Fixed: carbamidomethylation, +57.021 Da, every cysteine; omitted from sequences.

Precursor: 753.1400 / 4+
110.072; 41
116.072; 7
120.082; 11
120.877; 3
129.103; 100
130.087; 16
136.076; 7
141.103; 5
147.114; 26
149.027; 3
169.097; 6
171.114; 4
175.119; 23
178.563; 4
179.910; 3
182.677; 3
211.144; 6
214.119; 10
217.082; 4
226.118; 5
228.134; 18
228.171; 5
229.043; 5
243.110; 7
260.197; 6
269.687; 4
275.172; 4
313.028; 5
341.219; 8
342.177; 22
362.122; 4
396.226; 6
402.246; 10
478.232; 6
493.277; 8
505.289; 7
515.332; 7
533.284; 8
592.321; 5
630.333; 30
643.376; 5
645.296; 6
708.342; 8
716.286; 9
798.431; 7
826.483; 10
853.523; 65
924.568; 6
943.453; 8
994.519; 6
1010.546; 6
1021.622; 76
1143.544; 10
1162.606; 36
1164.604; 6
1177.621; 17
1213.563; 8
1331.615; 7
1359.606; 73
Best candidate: VKEERGEDEASEPPAGGLHPAPLQLGLGR
Certainty: probable
Molecular formula: C129H209N39O44; Bond coverage: 10 of 28; Source protein: Fibrosin-1-like protein (FBRSL1, Q9HCM7); Species: Homo sapiens; Order not shown by the fragments: V1-K2, E3-D8, E9-A10, S11-E12, P13-H19, P22-Q24, G26-G28
Labelled peaks: {"1021.622": "y10", "1359.606": "b12", "853.523": "y8", "110.072": "H immonium", "175.119": "y1", "228.134": "internal GGL", "1143.544": "b10", "402.246": "y4", "943.453": "b8", "533.284": "internal PAGGLH", "341.219": "internal LGLG", "493.277": "internal PPAGGL", "1331.615": "a12", "515.332": "y5", "924.568": "y9", "169.097": "internal PA", "396.226": "internal PAGGL", "211.144": "b2-NH3", "226.118": "internal PAG", "228.171": "b2", "141.103": "internal PA-CO", "217.082": "internal SE", "171.114": "internal GL"}

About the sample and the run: organism=Homo sapiens. Digestion: trypsin. Precursor fragmentation: HCD.